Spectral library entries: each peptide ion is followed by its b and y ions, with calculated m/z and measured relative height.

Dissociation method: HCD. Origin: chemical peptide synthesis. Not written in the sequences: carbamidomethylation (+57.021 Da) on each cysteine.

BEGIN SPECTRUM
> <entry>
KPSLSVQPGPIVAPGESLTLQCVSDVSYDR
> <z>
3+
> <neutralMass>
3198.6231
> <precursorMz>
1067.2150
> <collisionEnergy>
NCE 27
175.12 Th / 122 y1
226.15 Th / 27 b2
290.15 Th / 109 y2
313.19 Th / 11 b3
426.27 Th / 46 b4
447.76 Th / 7 b9²⁺
453.21 Th / 144 y3
496.28 Th / 56 b10²⁺
513.30 Th / 26 b5
540.24 Th / 580 y4
550.74 Th / 12 y9²⁺
552.82 Th / 137 b11²⁺
602.36 Th / 163 b12²⁺
612.37 Th / 112 b6
614.77 Th / 52 y10²⁺
637.88 Th / 137 b13²⁺
639.31 Th / 232 y5
671.31 Th / 26 y11²⁺
686.40 Th / 13 b14²⁺
714.91 Th / 7 b15²⁺
721.83 Th / 26 y12²⁺
740.43 Th / 660 b7
754.34 Th / 207 y6
778.37 Th / 16 y13²⁺
779.44 Th / 47 b16²⁺
821.89 Th / 8 y14²⁺
822.95 Th / 54 b17²⁺
837.48 Th / 14 b8
841.37 Th / 590 y7
879.49 Th / 54 b18²⁺
894.50 Th / 139 b9
930.02 Th / 120 b19²⁺
940.44 Th / 277 y8
963.45 Th / 653 y17²⁺
986.56 Th / 42 b20²⁺
998.97 Th / 165 y18²⁺
1048.50 Th / 10 y19²⁺
1050.59 Th / 58 b21²⁺
1100.47 Th / 591 y9
1104.64 Th / 184 b11
1130.60 Th / 44 b22²⁺
1153.57 Th / 7 y21²⁺
1180.14 Th / 28 b23²⁺
1203.71 Th / 371 b12
1223.65 Th / 21 b24²⁺
1228.53 Th / 572 y10
1230.61 Th / 78 y23²⁺
1274.75 Th / 999 b13
1281.17 Th / 20 b25²⁺
1330.70 Th / 21 b26²⁺
1341.61 Th / 307 y11
1428.82 Th / 19 b15
1442.66 Th / 343 y12
1555.74 Th / 46 y13
1557.86 Th / 35 b16
1642.77 Th / 84 y14
1644.90 Th / 18 b17
1757.98 Th / 45 b18
1771.82 Th / 9 y15
1828.84 Th / 29 y16
1859.03 Th / 15 b19
1925.89 Th / 178 y17
1972.11 Th / 21 b20
1996.93 Th / 38 y18
END SPECTRUM

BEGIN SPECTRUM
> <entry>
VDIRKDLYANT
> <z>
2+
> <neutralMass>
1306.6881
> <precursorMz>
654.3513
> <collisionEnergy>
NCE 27
120.07 Th / 31 y1
215.10 Th / 51 b2
234.11 Th / 209 y2
305.15 Th / 42 y3
328.19 Th / 6 b3
420.75 Th / 23 b7²⁺
468.21 Th / 33 y4
484.29 Th / 28 b4
502.28 Th / 88 b8²⁺
537.80 Th / 244 b9²⁺
547.30 Th / 999 y9²⁺
594.82 Th / 261 b10²⁺
604.82 Th / 31 y10²⁺
612.38 Th / 18 b5
727.41 Th / 76 b6
824.41 Th / 18 y7
840.49 Th / 103 b7
1003.56 Th / 195 b8
1074.59 Th / 250 b9
1188.64 Th / 16 b10
1208.63 Th / 10 y10
END SPECTRUM

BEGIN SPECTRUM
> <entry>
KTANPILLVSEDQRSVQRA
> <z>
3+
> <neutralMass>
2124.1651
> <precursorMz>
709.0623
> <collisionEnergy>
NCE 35
230.15 Th / 55 b2
246.16 Th / 16 y2
301.19 Th / 78 b3
313.19 Th / 8 b6²⁺
358.71 Th / 8 y6²⁺
374.21 Th / 24 y3
415.23 Th / 46 b4
422.74 Th / 545 y7²⁺
473.28 Th / 16 y4
480.25 Th / 62 y8²⁺
512.28 Th / 15 b5
544.78 Th / 12 y9²⁺
560.32 Th / 52 y5
588.29 Th / 56 y10²⁺
625.37 Th / 25 b6
637.83 Th / 100 y11²⁺
694.37 Th / 200 y12²⁺
738.45 Th / 32 b7
750.91 Th / 274 y13²⁺
807.45 Th / 97 y14²⁺
844.47 Th / 103 y7
851.53 Th / 27 b8
855.98 Th / 999 y15²⁺
913.00 Th / 302 y16²⁺
940.52 Th / 16 b17²⁺
948.52 Th / 376 y17²⁺
959.50 Th / 14 y8
999.04 Th / 347 y18²⁺
1175.58 Th / 11 y10
END SPECTRUM

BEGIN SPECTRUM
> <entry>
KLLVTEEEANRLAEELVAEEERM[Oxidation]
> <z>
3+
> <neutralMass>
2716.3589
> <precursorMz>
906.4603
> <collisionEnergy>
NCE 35
166.05 Th / 816 y1
242.19 Th / 540 b2
322.15 Th / 172 y2
355.27 Th / 725 b3
451.20 Th / 267 y3
454.34 Th / 556 b4
555.39 Th / 85 b5
580.24 Th / 217 y4
642.35 Th / 141 b11²⁺
684.43 Th / 69 b6
698.89 Th / 77 b12²⁺
709.28 Th / 100 y5
734.41 Th / 62 b13²⁺
780.32 Th / 368 y6
798.93 Th / 53 b14²⁺
813.47 Th / 50 b7
863.45 Th / 246 b15²⁺
879.39 Th / 296 y7
888.43 Th / 171 y15²⁺
920.00 Th / 128 b16²⁺
942.51 Th / 75 b8
952.95 Th / 136 y16²⁺
969.53 Th / 70 b17²⁺
992.47 Th / 101 y8
1013.55 Th / 62 b9
1017.48 Th / 162 y17²⁺
1082.00 Th / 190 y18²⁺
1121.51 Th / 78 y9
1132.52 Th / 999 y19²⁺
1182.06 Th / 481 y20²⁺
1198.61 Th / 143 b21²⁺
1238.60 Th / 476 y21²⁺
1250.56 Th / 66 y10
1295.14 Th / 212 y22²⁺
END SPECTRUM

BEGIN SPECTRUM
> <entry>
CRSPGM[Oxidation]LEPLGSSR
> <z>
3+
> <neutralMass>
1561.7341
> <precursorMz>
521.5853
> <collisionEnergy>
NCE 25
175.12 Th / 7 y1
308.67 Th / 295 y6²⁺
317.14 Th / 6 b2
349.18 Th / 6 y3
353.14 Th / 245 b6²⁺
373.20 Th / 5 y7²⁺
404.17 Th / 17 b3
406.20 Th / 105 y4
409.69 Th / 247 b7²⁺
429.74 Th / 5 y8²⁺
474.21 Th / 242 b8²⁺
519.29 Th / 57 y5
522.73 Th / 15 b9²⁺
558.25 Th / 71 b5
579.28 Th / 34 b10²⁺
616.34 Th / 999 y6
705.28 Th / 242 b6
745.38 Th / 59 y7
818.36 Th / 119 b7
858.47 Th / 31 y8
947.41 Th / 133 b8
END SPECTRUM

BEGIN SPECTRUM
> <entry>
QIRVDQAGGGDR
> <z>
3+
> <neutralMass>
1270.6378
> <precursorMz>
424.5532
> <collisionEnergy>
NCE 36
174.09 Th / 20 y3²⁺
175.12 Th / 419 y1
202.60 Th / 47 y4²⁺
231.11 Th / 17 y5²⁺
242.15 Th / 7 b2
290.15 Th / 52 y2
347.17 Th / 161 y3
388.17 Th / 6 y8²⁺
398.25 Th / 34 b3
404.19 Th / 285 y4
461.21 Th / 999 y5
497.32 Th / 45 b4
515.75 Th / 59 y10²⁺
532.25 Th / 297 y6
572.30 Th / 33 y11²⁺
612.35 Th / 532 b5
660.31 Th / 46 y7
740.40 Th / 110 b6
775.33 Th / 22 y8
874.40 Th / 8 y9
END SPECTRUM

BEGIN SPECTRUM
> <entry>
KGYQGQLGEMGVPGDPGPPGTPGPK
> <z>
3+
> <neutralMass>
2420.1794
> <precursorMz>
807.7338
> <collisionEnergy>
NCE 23
244.17 Th / 8 y2
375.71 Th / 114 y8²⁺
398.24 Th / 48 y4
452.75 Th / 329 y10²⁺
477.25 Th / 15 b4
510.26 Th / 36 y11²⁺
534.27 Th / 17 b5
546.76 Th / 12 b10²⁺
556.31 Th / 8 y6
575.27 Th / 40 b11²⁺
587.30 Th / 999 y13²⁺
624.81 Th / 96 b12²⁺
636.83 Th / 19 y14²⁺
653.36 Th / 39 y7
662.33 Th / 26 b6
673.33 Th / 9 b13²⁺
750.41 Th / 77 y8
759.36 Th / 55 b15²⁺
775.41 Th / 33 b7
807.88 Th / 542 b16²⁺
832.43 Th / 11 b8
836.39 Th / 12 b17²⁺
904.49 Th / 338 y10
961.47 Th / 32 b9
1019.52 Th / 18 y11
1076.54 Th / 23 y12
1092.51 Th / 27 b10
1149.54 Th / 61 b11
1173.59 Th / 302 y13
1248.60 Th / 329 b12
1329.68 Th / 12 y15
1517.71 Th / 56 b15
END SPECTRUM

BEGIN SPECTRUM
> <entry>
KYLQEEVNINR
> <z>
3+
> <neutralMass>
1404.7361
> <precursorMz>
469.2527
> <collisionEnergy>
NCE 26
175.12 Th / 37 y1
201.63 Th / 21 y3²⁺
258.65 Th / 46 y4²⁺
267.16 Th / 22 b4²⁺
289.16 Th / 229 y2
292.17 Th / 34 b2
308.18 Th / 45 y5²⁺
331.68 Th / 34 b5²⁺
372.70 Th / 2 y6²⁺
396.20 Th / 64 b6²⁺
402.25 Th / 287 y3
437.22 Th / 5 y7²⁺
445.73 Th / 6 b7²⁺
501.25 Th / 12 y8²⁺
502.76 Th / 3 b8²⁺
516.29 Th / 999 y4
533.31 Th / 110 b4
557.80 Th / 2 y9²⁺
559.30 Th / 4 b9²⁺
615.36 Th / 274 y5
639.33 Th / 2 y10²⁺
662.35 Th / 186 b5
744.40 Th / 50 y6
791.39 Th / 346 b6
873.44 Th / 27 y7
890.46 Th / 53 b7
1004.50 Th / 30 b8
END SPECTRUM

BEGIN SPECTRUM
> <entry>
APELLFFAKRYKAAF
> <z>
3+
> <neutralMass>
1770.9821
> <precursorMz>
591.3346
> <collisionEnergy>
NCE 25
166.09 Th / 94 y1
169.10 Th / 284 b2
237.12 Th / 25 y2
298.14 Th / 208 b3
411.22 Th / 125 b4
436.26 Th / 7 y4
442.26 Th / 12 y7²⁺
477.78 Th / 37 y8²⁺
524.31 Th / 61 b5
551.31 Th / 103 y9²⁺
587.34 Th / 14 b10²⁺
624.85 Th / 415 y10²⁺
671.38 Th / 15 b6
681.39 Th / 562 y11²⁺
732.92 Th / 34 b12²⁺
737.93 Th / 536 y12²⁺
755.42 Th / 8 y6
768.44 Th / 50 b13²⁺
802.45 Th / 999 y13²⁺
803.96 Th / 75 b14²⁺
850.98 Th / 242 y14²⁺
883.51 Th / 10 y7
954.55 Th / 11 y8
1101.62 Th / 7 y9
END SPECTRUM

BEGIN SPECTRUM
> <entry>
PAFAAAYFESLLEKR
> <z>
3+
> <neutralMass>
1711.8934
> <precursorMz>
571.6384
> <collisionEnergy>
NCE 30
169.10 Th / 916 b2
175.12 Th / 190 y1
273.17 Th / 70 y4²⁺
303.21 Th / 327 y2
316.17 Th / 373 b3
329.72 Th / 84 y5²⁺
373.23 Th / 221 y6²⁺
387.20 Th / 267 b4
432.26 Th / 272 y3
437.75 Th / 96 y7²⁺
458.24 Th / 211 b5
511.29 Th / 238 y8²⁺
529.28 Th / 543 b6
545.34 Th / 582 y4
592.82 Th / 273 y9²⁺
628.34 Th / 283 y10²⁺
658.42 Th / 227 y5
663.86 Th / 543 y11²⁺
692.34 Th / 486 b7
699.37 Th / 589 y12²⁺
745.46 Th / 795 y6
772.91 Th / 999 y13²⁺
808.43 Th / 693 y14²⁺
839.41 Th / 94 b8
874.50 Th / 687 y7
968.45 Th / 61 b9
1021.57 Th / 548 y8
1055.48 Th / 53 b10
1184.63 Th / 276 y9
1255.67 Th / 124 y10
1326.71 Th / 71 y11
END SPECTRUM

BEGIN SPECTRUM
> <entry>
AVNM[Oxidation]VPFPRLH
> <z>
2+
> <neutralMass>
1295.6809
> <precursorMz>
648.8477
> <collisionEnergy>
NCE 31
156.08 Th / 82 y1
171.11 Th / 39 b2
269.16 Th / 13 y2
285.16 Th / 206 b3
383.72 Th / 24 y6²⁺
425.26 Th / 12 y3
432.19 Th / 244 b4
433.26 Th / 5 y7²⁺
506.77 Th / 4 y8²⁺
514.77 Th / 3 b9²⁺
522.31 Th / 101 y4
531.26 Th / 46 b5
563.79 Th / 37 y9²⁺
613.33 Th / 7 y10²⁺
669.38 Th / 30 y5
766.44 Th / 999 y6
775.38 Th / 6 b7
865.50 Th / 95 y7
1012.54 Th / 28 y8
1028.53 Th / 5 b9
1126.58 Th / 26 y9
1141.62 Th / 16 b10
END SPECTRUM